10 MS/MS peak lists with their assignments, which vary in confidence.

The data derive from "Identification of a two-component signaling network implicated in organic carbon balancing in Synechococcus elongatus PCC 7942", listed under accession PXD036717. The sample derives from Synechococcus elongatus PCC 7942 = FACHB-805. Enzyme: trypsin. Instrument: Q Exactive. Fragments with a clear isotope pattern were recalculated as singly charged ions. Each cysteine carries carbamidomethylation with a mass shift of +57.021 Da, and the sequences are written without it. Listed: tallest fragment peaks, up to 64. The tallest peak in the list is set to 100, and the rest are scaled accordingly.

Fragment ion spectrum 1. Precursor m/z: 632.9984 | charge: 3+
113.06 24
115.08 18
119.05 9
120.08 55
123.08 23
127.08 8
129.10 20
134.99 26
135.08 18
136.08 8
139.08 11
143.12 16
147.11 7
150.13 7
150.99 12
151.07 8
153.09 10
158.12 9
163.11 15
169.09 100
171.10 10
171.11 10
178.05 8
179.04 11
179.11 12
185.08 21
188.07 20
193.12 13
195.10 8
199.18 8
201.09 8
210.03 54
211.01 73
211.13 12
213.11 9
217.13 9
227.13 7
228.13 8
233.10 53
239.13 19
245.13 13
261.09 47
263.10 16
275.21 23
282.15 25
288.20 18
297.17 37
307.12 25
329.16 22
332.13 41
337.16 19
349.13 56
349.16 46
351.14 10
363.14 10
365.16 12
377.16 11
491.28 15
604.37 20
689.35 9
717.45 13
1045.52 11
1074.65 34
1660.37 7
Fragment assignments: Imm-F at 120.08, a2 at 233.10, b2 at 261.09, b3 at 332.13, y9 at 1074.65, y2 at 275.21, y5 at 604.37, y1-H2O at 129.10, y4 at 491.28, y6 at 717.45, y1 at 147.11
Match: MEAVFDEPFILITDKK at M+1 (almost certain)
Mods: none | Chemical formula: C88H138N18O26S | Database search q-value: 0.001 | Residues the ladder does not order: M1-E2, V4-E7, P8-I10, T13-D14

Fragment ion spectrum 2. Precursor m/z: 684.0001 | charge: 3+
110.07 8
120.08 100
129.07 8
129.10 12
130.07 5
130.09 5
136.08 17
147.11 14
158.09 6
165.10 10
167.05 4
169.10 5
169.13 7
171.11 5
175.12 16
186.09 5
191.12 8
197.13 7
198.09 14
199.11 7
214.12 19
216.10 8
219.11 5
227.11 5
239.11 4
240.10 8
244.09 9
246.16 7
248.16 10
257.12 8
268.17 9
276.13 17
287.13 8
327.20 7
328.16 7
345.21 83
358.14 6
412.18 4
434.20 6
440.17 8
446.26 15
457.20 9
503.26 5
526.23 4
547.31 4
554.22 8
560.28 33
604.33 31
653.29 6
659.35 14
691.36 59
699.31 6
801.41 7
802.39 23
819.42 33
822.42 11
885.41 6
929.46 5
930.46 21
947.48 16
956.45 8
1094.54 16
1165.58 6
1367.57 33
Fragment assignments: Imm-F at 120.08, y3 at 345.21, y7 at 691.36, y8 at 819.42, y6 at 604.33, y8-NH3 at 802.39, y9-NH3 at 930.46, b3 at 214.12, internal-FQ at 276.13, y9 at 947.48, y4 at 446.26, y1 at 147.11, internal-QS-H2O at 198.09, y1-H2O at 129.10, y2 at 248.16, internal-N[Deamidated]Q at 244.09, internal-VNN[Deamidated]Q at 457.20, b6-NH3 at 554.22, internal-QQ at 257.12, internal-QS at 216.10, internal-AF-CO at 191.12, b11 at 956.45, internal-GSAA at 287.13, internal-TP at 199.11, y8-H2O at 801.41, b4 at 328.16, y3-H2O at 327.20, internal-NN[Deamidated]Q at 358.14, y11 at 1165.58, b7-NH3 at 653.29, b10 at 885.41, internal-AF at 219.11, y9-H2O at 929.46, y1-NH3 at 130.09, internal-TP-CO at 171.11, y5 at 547.31
Match: GGVNN[Deamidated]QVGSAAFQQSGTTPTK (about even); GGVNNQ[Deamidated]VGSAAFQQSGTTPTK (less likely); GGVN[Deamidated]NQVGSAAFQQSGTTPTK (less likely)
Protein's organism: Synechococcus sp.

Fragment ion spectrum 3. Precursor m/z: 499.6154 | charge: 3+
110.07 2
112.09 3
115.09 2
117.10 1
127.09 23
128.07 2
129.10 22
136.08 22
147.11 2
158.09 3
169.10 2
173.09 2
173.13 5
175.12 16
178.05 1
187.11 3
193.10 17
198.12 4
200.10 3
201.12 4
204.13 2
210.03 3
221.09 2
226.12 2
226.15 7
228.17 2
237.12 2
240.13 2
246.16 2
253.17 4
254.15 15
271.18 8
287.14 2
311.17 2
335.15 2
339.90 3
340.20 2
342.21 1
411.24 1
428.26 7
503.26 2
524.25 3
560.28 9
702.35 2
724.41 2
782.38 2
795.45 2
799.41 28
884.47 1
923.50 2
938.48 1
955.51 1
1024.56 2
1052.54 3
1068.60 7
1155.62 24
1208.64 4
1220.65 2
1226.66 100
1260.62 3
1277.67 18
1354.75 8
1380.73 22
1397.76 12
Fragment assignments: y12 at 1226.66, y8 at 799.41, y11 at 1155.62, b2-H2O²⁺ at 127.09, y13-NH3 at 1380.73, y1 at 175.12, b2-NH3 at 254.15, y13 at 1397.76, y5 at 560.28, b2 at 271.18, internal-ASLR at 428.26, y10 at 1068.60, internal-SL-CO at 173.13, y12-H2O at 1208.64, internal-SL at 201.12, b2-H2O at 253.17, y1-NH3 at 158.09, Imm-R-NH3 at 112.09, internal-AQ at 200.10, y7 at 702.35, internal-PAA at 240.13, y8-NH3 at 782.38, y2-NH3 at 287.14, y4 at 503.26, internal-PA at 169.10, y9 at 955.51, y9-NH3 at 938.48, b4-H2O at 411.24, b3 at 342.21
Match: VK[Carbamyl]ASLRPAAGAQER (highly likely)
Mods: carbamylation on K2 | Chemical formula: C62H109N23O20 | Protein's organism: Synechococcus sp. | Residues the ladder does not order: A11-E13

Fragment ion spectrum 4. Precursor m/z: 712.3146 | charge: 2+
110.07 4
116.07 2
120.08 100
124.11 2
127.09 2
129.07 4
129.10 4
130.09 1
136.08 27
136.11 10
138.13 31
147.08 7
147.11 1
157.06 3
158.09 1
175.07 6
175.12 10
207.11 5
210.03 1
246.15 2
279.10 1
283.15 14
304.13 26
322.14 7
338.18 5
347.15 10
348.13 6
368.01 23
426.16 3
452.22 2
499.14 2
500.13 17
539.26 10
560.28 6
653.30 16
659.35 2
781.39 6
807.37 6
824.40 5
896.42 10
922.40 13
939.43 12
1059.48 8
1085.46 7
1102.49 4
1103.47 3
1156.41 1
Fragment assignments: Imm-F at 120.08, Imm-Y at 136.08, b3-H2O at 304.13, y5 at 653.30, y7-NH3 at 922.40, y7 at 939.43, y1 at 175.12, y4 at 539.26, b3 at 322.14, a2 at 147.08, y8-NH3 at 1085.46, b2 at 175.07, y6-NH3 at 807.37, y6 at 824.40, y2 at 338.18, y8 at 1102.49, b2-H2O at 157.06, internal-FYD at 426.16, y3 at 452.22, y1-NH3 at 158.09, internal-YD at 279.10
Match: SSFYDK[Carbamyl]NSNYR (highly likely)
Mods: carbamylation on K6 | Chemical formula: C61H86N18O22 | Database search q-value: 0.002 | Protein's organism: Synechococcus elongatus | Residues the ladder does not order: none

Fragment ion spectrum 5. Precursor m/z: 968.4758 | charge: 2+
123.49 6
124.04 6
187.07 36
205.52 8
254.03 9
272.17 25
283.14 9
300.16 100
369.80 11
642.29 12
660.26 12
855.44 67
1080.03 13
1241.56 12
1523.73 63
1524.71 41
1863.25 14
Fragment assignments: b3 at 300.16, y8 at 855.44, y15 at 1523.73, b2 at 187.07, y2 at 272.17, y12 at 1241.56, internal-PGQ at 283.14
Match: GEIIPGQEDAAPSNVGQ[Deamidated]PR (about even); GEIIPGQEDAAPSN[Deamidated]VGQPR (about even)
Protein's organism: Synechococcus elongatus

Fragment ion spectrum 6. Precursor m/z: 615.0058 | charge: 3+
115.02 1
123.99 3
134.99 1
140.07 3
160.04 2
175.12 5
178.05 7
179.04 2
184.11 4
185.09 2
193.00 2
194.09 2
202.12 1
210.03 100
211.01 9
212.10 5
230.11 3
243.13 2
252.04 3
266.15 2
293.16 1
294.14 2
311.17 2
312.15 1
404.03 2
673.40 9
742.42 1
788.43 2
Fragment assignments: y6 at 673.40, b2-H2O at 212.10, y1 at 175.12, b2 at 230.11, y7 at 788.43, b3-H2O at 311.17, a2 at 202.12, b3-NH3 at 312.15
Match: QTVLESQLRN[Deamidated]GQITVR (highly likely)
Mods: deamidation on N10 | Chemical formula: C77H135N25O27 | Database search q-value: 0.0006 | Protein's organism: Synechococcus elongatus | Residues the ladder does not order: Q1-T2, V3-R9, G11-V15

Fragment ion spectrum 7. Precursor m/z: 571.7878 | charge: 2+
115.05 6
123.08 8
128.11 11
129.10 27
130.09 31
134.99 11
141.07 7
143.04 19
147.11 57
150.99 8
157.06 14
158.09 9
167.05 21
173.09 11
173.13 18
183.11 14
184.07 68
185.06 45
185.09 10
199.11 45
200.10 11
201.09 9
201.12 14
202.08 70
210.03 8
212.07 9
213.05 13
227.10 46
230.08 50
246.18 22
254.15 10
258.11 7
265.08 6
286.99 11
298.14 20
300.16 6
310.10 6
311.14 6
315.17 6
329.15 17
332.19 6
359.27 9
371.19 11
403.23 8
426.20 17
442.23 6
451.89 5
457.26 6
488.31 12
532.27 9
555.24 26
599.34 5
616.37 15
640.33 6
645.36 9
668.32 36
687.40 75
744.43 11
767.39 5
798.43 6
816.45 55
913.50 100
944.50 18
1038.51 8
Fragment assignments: y8 at 913.50, y6 at 687.40, a2 at 202.08, y1 at 147.11, y7 at 816.45, b2 at 230.08, internal-PE at 227.10, internal-PE-CO at 199.11, internal-PEAQQ[Deamidated]L at 668.32, y1-NH3 at 130.09, y1-H2O at 129.10, internal-PEAQQ[Deamidated] at 555.24, y2 at 246.18, internal-PEA at 298.14, internal-PEAQ at 426.20, internal-EAQ at 329.15, y5 at 616.37, b2-NH3 at 213.05, y4 at 488.31, internal-EA-CO at 173.09, internal-AQ at 200.10, internal-QQ[Deamidated]L at 371.19, b2-H2O at 212.07, y3 at 359.27, internal-EA at 201.09, internal-QQ[Deamidated] at 258.11, internal-AQQ[Deamidated]L at 442.23, y7-H2O at 798.43, y8²⁺ at 457.26, b3-NH3 at 310.10, internal-EAQ-H2O at 311.14, y5-NH3 at 599.34
Match: NDPEAQQ[Deamidated]LVK (almost certain)
Mods: deamidation on Q7 | Chemical formula: C48H79N13O19 | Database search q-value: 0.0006 | Protein's organism: Synechococcus sp. | Residues the ladder does not order: N1-D2

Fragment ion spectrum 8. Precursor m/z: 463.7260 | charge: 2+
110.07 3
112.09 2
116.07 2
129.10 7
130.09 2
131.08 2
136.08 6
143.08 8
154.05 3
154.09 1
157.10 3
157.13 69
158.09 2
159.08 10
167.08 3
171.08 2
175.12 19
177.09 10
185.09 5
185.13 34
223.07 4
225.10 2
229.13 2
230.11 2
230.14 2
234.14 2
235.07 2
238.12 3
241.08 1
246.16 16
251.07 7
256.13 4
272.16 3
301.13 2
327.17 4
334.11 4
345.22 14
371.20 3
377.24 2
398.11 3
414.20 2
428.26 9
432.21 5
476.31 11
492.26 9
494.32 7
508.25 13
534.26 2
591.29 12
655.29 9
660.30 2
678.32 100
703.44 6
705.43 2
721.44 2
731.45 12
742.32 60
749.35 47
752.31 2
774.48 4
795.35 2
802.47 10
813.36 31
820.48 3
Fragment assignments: y6-CH4SO at 678.32, a2 at 157.13, y6 at 742.32, b2 at 185.13, y7 at 813.36, y1 at 175.12, y2 at 246.16, y3 at 345.22, y4 at 508.25, y5-CH4SO at 591.29, internal-AS at 159.08, y5 at 655.29, b3 at 272.16, internal-SM[Oxidation]M[Dioxidation] at 398.11, internal-AS-CO at 131.08, internal-SM[Oxidation] at 235.07, y1-NH3 at 158.09, y7-H2O at 795.35, y2-NH3 at 229.13, Imm-R-NH3 at 112.09
Match: LASM[Oxidation]M[Dioxidation]VAR (highly likely)
Mods: oxidation on M4 and dioxidation on M5 | Chemical formula: C36H67N11O13S2 | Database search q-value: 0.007 | Protein's organism: Synechococcus elongatus | Residues the ladder does not order: none

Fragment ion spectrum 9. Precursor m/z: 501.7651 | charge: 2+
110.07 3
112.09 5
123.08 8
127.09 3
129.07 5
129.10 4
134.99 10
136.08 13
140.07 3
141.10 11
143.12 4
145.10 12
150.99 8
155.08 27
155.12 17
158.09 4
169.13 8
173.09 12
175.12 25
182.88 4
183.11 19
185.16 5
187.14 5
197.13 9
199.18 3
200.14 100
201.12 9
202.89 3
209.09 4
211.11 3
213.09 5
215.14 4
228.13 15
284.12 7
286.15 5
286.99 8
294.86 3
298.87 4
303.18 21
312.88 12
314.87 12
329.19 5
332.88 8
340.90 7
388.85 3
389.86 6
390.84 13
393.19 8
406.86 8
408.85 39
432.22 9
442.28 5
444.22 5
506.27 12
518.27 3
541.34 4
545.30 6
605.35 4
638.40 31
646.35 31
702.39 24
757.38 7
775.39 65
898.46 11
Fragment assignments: a2 at 200.14, y6 at 775.39, y5 at 646.35, y1 at 175.12, y2 at 303.18, b2 at 228.13, y3 at 432.22, y6-H2O at 757.38, y4 at 545.30, Imm-R-NH3 at 112.09, y2-NH3 at 286.15, y1-NH3 at 158.09, b2-NH3 at 211.11
Match: NIETIQ[Deamidated]QR (almost certain)
Mods: deamidation on Q6 | Chemical formula: C41H71N13O16 | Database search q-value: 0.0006 | Residues the ladder does not order: N1-I2

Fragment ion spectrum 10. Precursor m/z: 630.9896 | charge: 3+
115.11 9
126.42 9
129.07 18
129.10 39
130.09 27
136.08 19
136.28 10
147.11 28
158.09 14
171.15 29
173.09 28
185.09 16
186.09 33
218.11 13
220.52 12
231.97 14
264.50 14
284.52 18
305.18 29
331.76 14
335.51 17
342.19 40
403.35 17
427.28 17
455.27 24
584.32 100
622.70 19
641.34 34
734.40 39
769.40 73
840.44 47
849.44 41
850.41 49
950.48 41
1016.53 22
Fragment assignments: b5 at 584.32, b7 at 769.40, b8 at 840.44, y9 at 849.44, y10 at 950.48, b3 at 342.19, y1-H2O at 129.10, y8 at 734.40, b6 at 641.34, internal-GQ at 186.09, y3 at 305.18, y1 at 147.11, internal-AT at 173.09, y1-NH3 at 130.09, b4 at 455.27, a4 at 427.28, internal-GQ-CO at 158.09
Match: RGQIEGQATTN[Deamidated]GTATVSAK (highly likely)
Mods: deamidation on N11 | Chemical formula: C76H131N25O31 | Protein's organism: Synechococcus elongatus | Residues the ladder does not order: R1-Q3, G12-V16, S17-A18